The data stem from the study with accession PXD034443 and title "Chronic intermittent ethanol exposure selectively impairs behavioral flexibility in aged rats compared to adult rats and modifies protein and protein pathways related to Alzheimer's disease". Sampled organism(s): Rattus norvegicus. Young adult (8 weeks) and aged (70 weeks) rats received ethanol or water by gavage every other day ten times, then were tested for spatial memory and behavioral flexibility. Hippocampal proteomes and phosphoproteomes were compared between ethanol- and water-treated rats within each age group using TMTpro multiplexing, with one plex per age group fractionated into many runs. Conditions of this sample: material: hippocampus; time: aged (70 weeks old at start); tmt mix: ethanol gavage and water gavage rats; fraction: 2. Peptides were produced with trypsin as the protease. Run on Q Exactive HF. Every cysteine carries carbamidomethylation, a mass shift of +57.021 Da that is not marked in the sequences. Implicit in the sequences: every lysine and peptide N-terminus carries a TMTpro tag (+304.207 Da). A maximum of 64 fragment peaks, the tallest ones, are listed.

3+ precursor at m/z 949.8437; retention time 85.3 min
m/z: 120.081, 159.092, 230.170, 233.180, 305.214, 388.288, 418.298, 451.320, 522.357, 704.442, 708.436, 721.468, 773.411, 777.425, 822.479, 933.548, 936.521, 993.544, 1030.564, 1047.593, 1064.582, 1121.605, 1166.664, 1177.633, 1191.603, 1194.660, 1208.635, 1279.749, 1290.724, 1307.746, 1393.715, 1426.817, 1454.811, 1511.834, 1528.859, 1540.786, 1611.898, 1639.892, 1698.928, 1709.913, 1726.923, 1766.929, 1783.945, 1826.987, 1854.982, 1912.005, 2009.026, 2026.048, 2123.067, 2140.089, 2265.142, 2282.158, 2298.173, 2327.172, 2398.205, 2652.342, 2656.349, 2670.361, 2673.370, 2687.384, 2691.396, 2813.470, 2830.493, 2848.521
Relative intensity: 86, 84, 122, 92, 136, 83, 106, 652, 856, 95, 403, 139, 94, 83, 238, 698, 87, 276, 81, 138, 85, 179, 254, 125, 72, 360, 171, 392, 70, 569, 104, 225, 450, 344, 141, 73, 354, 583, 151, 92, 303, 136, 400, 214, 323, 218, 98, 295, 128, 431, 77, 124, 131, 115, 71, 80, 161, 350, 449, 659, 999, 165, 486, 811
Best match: LFRPDNFIFGQSGAGNNWAK (0.99)
Mods: only the fixed ones
Chemical formula: C119[13C]14H197N31[15N]4O34
Theoretical neutral mass: 2846.5113 Da
Backbone bonds with an ion: 17 of 19
Precursor neutral mass: 2846.509 Da
Peptide ends: one end was not made by the enzyme
Residues the ladder does not order: F2-R3, P4-D5
Peak labels:
y2: 522.357
b5: 933.548
y1: 451.320
b11: 1639.892
b8: 1307.746
b9: 1454.811
b17: 2140.089
y3: 708.436
b13: 1783.945
a8: 1279.749
b7: 1194.660
a11: 1611.898
b10: 1511.834
b14: 1854.982
b12: 1726.923
b16: 2026.048
y6: 993.544
a7: 1166.664
y4: 822.479
a9: 1426.817
b15: 1912.005
a14: 1826.987
y8: 1121.605
y9: 1208.635
a12: 1698.928
b3: 721.468
b6: 1047.593
cleaved tag: 305.214
b13-NH3: 1766.929
b17-NH3: 2123.067
b7-NH3: 1177.633
b1: 418.298
y11: 1393.715
b16-NH3: 2009.026
b3-NH3: 704.442
y5: 936.521
F immonium: 120.081
y7: 1064.582
W immonium: 159.092
b6-NH3: 1030.564
y18-H2O: 2265.142
y12: 1540.786
y9-NH3: 1191.603
b8-NH3: 1290.724